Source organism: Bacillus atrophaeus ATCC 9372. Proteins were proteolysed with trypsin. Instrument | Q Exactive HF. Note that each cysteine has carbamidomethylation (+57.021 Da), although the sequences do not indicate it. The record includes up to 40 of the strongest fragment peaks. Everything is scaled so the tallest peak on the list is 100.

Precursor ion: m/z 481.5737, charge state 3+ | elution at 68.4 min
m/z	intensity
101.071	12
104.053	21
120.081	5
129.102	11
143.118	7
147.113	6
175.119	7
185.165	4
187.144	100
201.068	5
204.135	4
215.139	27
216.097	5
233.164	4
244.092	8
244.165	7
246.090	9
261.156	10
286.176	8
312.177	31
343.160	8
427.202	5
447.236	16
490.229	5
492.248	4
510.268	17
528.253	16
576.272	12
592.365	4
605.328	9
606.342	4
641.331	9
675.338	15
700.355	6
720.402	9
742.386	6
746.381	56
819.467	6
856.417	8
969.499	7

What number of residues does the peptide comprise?
12 residues in total.

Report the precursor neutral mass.
It comes to 1441.699 Da, via (m/z − 1.00728) × 3.

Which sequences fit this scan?
MNEVLNTLTDHR
Assignment confidence: 99%
Runners-up: -

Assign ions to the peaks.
{"312.177": "y2", "104.053": "imm. M", "528.253": "y4", "641.331": "y5", "246.090": "b2", "343.160": "internal NEV", "856.417": "y7", "969.499": "y8", "175.119": "y1", "742.386": "y6", "427.202": "y3"}

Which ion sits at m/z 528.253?
The ion at m/z 528.253 is y4, corresponding to the last 4 residues (TDHR), charge 1+.